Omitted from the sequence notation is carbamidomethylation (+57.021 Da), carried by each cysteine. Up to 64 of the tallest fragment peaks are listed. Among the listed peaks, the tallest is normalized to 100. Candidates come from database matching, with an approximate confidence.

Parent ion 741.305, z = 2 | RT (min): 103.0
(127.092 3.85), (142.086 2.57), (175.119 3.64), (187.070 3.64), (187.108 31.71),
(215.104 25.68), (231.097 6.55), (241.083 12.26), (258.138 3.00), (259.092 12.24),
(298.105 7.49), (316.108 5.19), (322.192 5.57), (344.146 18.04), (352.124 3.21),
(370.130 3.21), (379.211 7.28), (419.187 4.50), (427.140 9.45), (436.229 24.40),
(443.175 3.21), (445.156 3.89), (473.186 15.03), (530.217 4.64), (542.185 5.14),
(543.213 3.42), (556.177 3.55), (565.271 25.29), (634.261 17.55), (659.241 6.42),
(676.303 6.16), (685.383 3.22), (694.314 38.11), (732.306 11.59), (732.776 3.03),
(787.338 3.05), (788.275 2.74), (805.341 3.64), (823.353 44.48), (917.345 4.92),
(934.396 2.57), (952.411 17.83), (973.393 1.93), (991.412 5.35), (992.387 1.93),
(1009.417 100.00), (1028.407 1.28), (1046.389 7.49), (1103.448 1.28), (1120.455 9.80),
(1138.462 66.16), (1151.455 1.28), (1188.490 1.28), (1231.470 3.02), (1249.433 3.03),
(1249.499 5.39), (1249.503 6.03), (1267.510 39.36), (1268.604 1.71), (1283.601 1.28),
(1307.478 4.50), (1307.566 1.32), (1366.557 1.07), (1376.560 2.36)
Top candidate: DVEEGEEEEGGFR (confident)
Theoretical neutral mass: 1480.5954 Da
Backbone bonds with an ion: 12 of 12
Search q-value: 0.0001
Neutral mass: 1480.595 Da
Order not shown by the fragments: none
Interpreted peaks: 175.119 (y1), 187.070 (internal EG), 187.108 (a2), 215.104 (b2), 231.097 (internal EE-CO), 241.083 (internal EE-H2O), 259.092 (internal EE), 322.192 (y2), 344.146 (b3), 379.211 (y3), 436.229 (y4), 445.156 (internal EEGE), 473.186 (b4), 530.217 (b5), 565.271 (y5), 634.261 (y11++), 659.241 (b6), 676.303 (y6-H2O), 694.314 (y6), 732.306 (prec-H2O++), 805.341 (y7-H2O), 823.353 (y7), 917.345 (b8), 934.396 (y8-H2O), 952.411 (y8), 991.412 (y9-H2O), 992.387 (y9-NH3), 1009.417 (y9), 1046.389 (b9), 1120.455 (y10-H2O), 1138.462 (y10), 1249.499 (y11-H2O), 1267.510 (y11), 1307.478 (b12), 1366.557 (y12)

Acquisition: Sample conditions: organism: Physcomitrella patens. Digestion was done with trypsin. What were the spectra measured on? TripleTOF 5600.